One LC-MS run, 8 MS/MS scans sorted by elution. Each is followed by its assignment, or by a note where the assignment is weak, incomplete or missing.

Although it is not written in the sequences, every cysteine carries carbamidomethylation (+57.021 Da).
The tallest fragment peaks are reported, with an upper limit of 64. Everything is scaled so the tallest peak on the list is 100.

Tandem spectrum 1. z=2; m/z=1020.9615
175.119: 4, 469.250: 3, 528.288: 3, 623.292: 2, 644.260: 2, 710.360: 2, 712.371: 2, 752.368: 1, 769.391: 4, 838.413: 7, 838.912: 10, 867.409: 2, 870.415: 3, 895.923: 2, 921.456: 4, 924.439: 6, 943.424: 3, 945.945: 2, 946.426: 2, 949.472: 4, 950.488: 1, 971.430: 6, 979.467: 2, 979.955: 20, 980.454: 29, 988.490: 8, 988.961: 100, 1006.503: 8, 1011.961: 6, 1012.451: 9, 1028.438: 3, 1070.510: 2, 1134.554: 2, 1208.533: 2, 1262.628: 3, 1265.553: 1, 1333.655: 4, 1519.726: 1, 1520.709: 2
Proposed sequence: Q(+0.98)GDRGEAGAQGPM(+15.99)GPSGPAGAR (possible, 50%); or Q(+0.98)GDRGEAGAQGP(+15.99)MGPSGPAGAR (possible, 40%)
Too few site-determining ions to place the modification firmly.
Ions assigned for the first candidate: 175.119 y1, 528.288 y6, 644.260 b6, 712.371 y8, 752.368 y9-NH3, 769.391 y9, 838.413 y19-CH4SO++, 838.912 y19-CH4SO++ isotope, 870.415 y19++, 943.424 a10, 971.430 b10, 988.961 prec-CH4SO++, 1006.503 y12-CH4SO, 1011.961 prec-H2O++, 1012.451 prec-NH3++, 1028.438 b11, 1070.510 y12, 1208.533 b13-CH4SO, 1262.628 y15-CH4SO, 1265.553 b14-CH4SO, 1333.655 y16-CH4SO, 1519.726 y18-CH4SO

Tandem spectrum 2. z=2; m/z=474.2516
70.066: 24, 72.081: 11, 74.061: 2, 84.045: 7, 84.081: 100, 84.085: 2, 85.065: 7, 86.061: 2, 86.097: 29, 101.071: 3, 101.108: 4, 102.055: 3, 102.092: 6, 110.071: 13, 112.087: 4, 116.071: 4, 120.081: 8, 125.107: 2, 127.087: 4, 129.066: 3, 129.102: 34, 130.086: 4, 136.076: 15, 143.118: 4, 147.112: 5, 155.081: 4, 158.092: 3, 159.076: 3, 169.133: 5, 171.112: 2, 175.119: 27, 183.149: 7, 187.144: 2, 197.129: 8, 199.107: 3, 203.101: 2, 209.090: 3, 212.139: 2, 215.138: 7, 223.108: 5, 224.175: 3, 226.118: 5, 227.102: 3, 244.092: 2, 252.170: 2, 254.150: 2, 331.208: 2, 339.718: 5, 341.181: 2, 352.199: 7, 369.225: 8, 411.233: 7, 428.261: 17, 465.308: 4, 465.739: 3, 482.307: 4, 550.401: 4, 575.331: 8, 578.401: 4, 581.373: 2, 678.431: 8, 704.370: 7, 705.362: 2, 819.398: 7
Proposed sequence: KDEFPGVR (confident, 99%)
Monoisotopic mass: 946.4872 Da
Precursor mass error: +1.5 ppm
Explained intensity: 51%
Stretches of unproven order: G6-V7
Ions assigned: 70.066 Imm-P, 72.081 Imm-V, 84.045 Imm-E-H2O, 84.081 Imm-K-NH3, 101.108 a1, 102.055 Imm-E, 112.087 Imm-R-NH3, 120.081 Imm-F, 158.092 y1-NH3, 175.119 y1, 226.118 b2-H2O, 227.102 b2-NH3, 254.150 PGV internal, 331.208 y3, 411.233 y4-NH3, 428.261 y4, 465.739 prec-NH3++, 575.331 y5, 704.370 y6, 819.398 y7

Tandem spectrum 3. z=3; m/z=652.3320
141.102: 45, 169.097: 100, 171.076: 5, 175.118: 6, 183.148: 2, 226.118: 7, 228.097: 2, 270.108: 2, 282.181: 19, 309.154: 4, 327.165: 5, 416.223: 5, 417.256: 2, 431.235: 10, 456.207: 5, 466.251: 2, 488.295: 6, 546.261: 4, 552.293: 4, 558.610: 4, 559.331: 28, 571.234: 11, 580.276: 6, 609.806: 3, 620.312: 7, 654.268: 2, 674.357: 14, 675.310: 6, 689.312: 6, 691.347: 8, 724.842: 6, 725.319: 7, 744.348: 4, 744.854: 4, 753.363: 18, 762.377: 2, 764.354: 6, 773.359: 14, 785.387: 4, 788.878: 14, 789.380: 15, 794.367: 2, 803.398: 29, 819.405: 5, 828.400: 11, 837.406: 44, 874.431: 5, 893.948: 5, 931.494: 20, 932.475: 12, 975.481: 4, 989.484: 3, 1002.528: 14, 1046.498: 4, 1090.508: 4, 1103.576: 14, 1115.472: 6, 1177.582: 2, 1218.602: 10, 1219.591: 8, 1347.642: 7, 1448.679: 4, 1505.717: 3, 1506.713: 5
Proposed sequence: unassigned

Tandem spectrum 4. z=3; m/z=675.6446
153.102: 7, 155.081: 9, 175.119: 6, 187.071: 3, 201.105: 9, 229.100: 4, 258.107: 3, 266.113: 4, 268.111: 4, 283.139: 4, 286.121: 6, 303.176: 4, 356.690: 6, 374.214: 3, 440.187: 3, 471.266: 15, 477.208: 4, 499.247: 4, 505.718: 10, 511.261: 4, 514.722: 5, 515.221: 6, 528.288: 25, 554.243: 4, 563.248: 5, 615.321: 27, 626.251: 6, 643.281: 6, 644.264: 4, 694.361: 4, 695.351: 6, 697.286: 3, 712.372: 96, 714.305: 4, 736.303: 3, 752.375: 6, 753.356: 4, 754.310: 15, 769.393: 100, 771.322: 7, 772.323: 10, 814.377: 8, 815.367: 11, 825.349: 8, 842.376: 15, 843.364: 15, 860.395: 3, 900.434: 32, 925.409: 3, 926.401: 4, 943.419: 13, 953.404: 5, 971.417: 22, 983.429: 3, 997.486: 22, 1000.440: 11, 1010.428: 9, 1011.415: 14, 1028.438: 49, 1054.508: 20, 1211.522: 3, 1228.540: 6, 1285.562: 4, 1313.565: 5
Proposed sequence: Q(+0.98)GDRGEAGAQGPMGPSGPAGAR (confident, 98%)
Monoisotopic mass: 2023.9130 Da
Precursor mass error: -0.5 ppm
Explained intensity: 87%
Stretches of unproven order: Q1-G2, D3-G5, A7-G8, G20-A21
Ions assigned: 155.081 GP internal, 175.119 y1, 187.071 b2, 201.105 PM-CO internal, 229.100 PM internal, 258.107 GEA internal, 283.139 QGP internal, 286.121 GPM internal, 303.176 y3, 356.690 y8++, 374.214 y4, 440.187 b4-H2O, 471.266 y5, 477.208 b10-H2O++, 499.247 y11++, 505.718 b11-H2O++, 511.261 y6-NH3, 514.722 b11++, 515.221 b5, 528.288 y6, 554.243 b12-H2O++, 563.248 b12++, 615.321 y7, 626.251 b6-H2O, 644.264 b6, 694.361 y8-H2O, 695.351 y8-NH3, 697.286 b7-H2O, 712.372 y8, 754.310 b8-H2O, 769.393 y9, 772.323 b8, 815.367 a9, 825.349 b9-H2O, 843.364 b9, 900.434 y10, 943.419 a10, 953.404 b10-H2O, 971.417 b10, 997.486 y11, 1000.440 a11, 1010.428 b11-H2O, 1011.415 b11-NH3, 1028.438 b11, 1054.508 y12

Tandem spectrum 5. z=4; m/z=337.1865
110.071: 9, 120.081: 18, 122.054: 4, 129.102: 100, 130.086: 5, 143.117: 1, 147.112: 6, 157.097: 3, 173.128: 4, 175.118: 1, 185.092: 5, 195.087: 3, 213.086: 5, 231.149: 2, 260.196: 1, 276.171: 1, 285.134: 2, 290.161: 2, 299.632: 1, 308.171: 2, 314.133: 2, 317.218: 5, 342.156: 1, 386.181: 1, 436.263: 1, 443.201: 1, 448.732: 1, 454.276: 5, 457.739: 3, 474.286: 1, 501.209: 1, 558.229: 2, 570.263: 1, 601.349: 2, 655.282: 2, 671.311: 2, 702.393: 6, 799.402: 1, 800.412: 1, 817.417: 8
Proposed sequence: GVFKPDTFHGLK (confident, 99%)
Monoisotopic mass: 1344.7190 Da
Precursor mass error: -1.6 ppm
Explained intensity: 91%
Stretches of unproven order: G1-V2, F3-K4
Ions assigned: 110.071 Imm-H, 120.081 Imm-F, 129.102 a2, 130.086 y1-NH3, 147.112 y1, 157.097 b2, 185.092 PD-CO internal, 195.087 HG internal, 213.086 PD internal, 260.196 y2, 276.171 a3, 285.134 FH internal, 308.171 HGL internal, 314.133 PDT internal, 317.218 y3, 342.156 FHG internal, 386.181 TFH internal, 436.263 y4-H2O, 443.201 TFHG internal, 448.732 y8-H2O++, 454.276 y4, 457.739 y8++, 501.209 DTFH internal, 601.349 y5, 655.282 PDTFHG internal, 702.393 y6, 799.402 y7-H2O, 800.412 y7-H2O isotope, 817.417 y7

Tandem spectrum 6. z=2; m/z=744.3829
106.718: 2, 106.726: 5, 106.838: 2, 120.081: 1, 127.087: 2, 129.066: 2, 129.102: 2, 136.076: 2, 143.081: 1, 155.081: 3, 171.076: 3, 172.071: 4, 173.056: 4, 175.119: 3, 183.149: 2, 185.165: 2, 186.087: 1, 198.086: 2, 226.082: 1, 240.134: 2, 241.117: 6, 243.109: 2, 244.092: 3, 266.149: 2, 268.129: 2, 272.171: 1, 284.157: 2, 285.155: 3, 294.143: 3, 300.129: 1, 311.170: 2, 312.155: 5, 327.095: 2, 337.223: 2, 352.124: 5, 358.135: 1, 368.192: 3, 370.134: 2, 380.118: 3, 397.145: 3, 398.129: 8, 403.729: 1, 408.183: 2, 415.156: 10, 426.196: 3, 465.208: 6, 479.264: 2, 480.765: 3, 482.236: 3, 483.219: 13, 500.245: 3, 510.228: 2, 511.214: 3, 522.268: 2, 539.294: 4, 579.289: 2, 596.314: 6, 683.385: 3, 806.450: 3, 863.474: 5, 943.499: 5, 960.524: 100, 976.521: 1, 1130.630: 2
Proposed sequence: DGANGIPGPIGPP(+15.99)GPR (likely, 70%); or another sequence or form (unlikely, 30%)
Ions assigned: 127.087 PG-CO internal, 129.066 GA internal, 143.081 P(+15.99)G-CO internal, 155.081 PG internal, 171.076 P(+15.99)G internal, 172.071 NG internal, 173.056 b2, 175.119 y1, 186.087 AN internal, 226.082 b3-H2O, 243.109 GAN internal, 244.092 b3, 268.129 GPP(+15.99) internal, 272.171 y2, 285.155 NGI internal, 300.129 GANG internal, 358.135 b4, 397.145 b5-H2O, 398.129 b5-NH3, 403.729 y8++, 415.156 b5, 480.765 y10++, 510.228 b6-H2O, 511.214 b6-NH3, 522.268 y5-NH3, 539.294 y5, 579.289 y6-NH3, 596.314 y6, 806.450 y8, 863.474 y9, 943.499 y10-NH3, 960.524 y10, 1130.630 y12

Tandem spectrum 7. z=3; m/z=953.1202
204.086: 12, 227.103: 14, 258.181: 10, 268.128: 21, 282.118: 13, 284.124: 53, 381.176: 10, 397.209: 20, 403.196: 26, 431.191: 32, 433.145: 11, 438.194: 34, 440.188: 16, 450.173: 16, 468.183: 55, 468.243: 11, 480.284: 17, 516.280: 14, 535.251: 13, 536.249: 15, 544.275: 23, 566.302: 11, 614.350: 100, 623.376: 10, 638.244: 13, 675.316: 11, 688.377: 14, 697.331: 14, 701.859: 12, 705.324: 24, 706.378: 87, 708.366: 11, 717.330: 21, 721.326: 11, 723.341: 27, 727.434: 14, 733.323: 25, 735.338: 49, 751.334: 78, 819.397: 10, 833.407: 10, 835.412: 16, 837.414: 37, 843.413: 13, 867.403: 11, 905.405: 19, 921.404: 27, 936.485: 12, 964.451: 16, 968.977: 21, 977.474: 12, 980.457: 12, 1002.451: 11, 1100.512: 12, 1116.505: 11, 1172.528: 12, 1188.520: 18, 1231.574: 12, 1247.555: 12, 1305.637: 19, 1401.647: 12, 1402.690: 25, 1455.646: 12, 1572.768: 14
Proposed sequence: GHSGEP(+15.99)GLP(+15.99)GPP(+15.99)GPP(+15.99)GPP(+15.99)GQAVMP(+15.99)EGFIK (unlikely, 30%); or another sequence or form (likely, 70%)
Ions assigned: 268.128 P(+15.99)GP internal, 282.118 b3, 381.176 P(+15.99)GPP(+15.99) internal, 397.209 P(+15.99)GLP(+15.99) internal, 438.194 P(+15.99)GPP(+15.99)G internal, 440.188 a5, 450.173 b5-H2O, 468.183 b5, 535.251 P(+15.99)GPP(+15.99)GP internal, 638.244 b7, 701.859 y13++, 706.378 y6, 723.341 a8, 733.323 b8-H2O, 751.334 b8, 819.397 y7-H2O, 835.412 y16++, 837.414 y7, 921.404 b10, 936.485 y8, 968.977 y19++, 1002.451 b22-NH3++, 1188.520 b13, 1305.637 y12, 1402.690 y13, 1455.646 b16, 1572.768 y15

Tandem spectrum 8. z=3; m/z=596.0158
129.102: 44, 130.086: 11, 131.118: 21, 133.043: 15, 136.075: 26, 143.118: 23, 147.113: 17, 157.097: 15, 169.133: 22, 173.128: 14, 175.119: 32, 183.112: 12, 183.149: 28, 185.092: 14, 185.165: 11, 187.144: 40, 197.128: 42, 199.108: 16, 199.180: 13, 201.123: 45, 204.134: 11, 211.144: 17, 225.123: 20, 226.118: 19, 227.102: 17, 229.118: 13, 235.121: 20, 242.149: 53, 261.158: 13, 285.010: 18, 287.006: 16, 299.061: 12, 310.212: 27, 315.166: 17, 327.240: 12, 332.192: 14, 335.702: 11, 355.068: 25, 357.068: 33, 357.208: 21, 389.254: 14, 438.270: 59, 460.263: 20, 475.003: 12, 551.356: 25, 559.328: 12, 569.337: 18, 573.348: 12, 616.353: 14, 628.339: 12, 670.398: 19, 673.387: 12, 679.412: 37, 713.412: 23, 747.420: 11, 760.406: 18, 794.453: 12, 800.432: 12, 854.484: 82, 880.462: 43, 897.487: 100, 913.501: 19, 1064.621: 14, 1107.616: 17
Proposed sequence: LQPVLQPLPSPGVGGK(+43.01)R (probable, 90%)
Monoisotopic mass: 1785.0261 Da
Precursor mass error: -0.3 ppm
Explained intensity: 35%
Stretches of unproven order: L1-Q2, P3-V4, P7-L8, G14-K16
Ions assigned: 175.119 y1, 225.123 b2-NH3, 242.149 b2, 310.212 PVL internal, 357.208 y7++, 438.270 b4, 460.263 y4, 551.356 b5, 559.328 y5, 616.353 y6, 679.412 b6, 713.412 y7, 800.432 y8, 880.462 y9-NH3, 897.487 y9, 1107.616 y11

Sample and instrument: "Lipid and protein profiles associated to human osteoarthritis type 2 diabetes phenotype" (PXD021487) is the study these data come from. organism=Homo sapiens. Cartilage proteins digested with trypsin; peptides trapped and separated on a PepMap C18 nano column (180 min acetonitrile gradient), Q Exactive positive mode DDA top-10; label-free quantification in Proteome Discoverer 2.2. Proteins were subjected to digestion with trypsin. Fragment spectra were generated by HCD and measured on Q Exactive.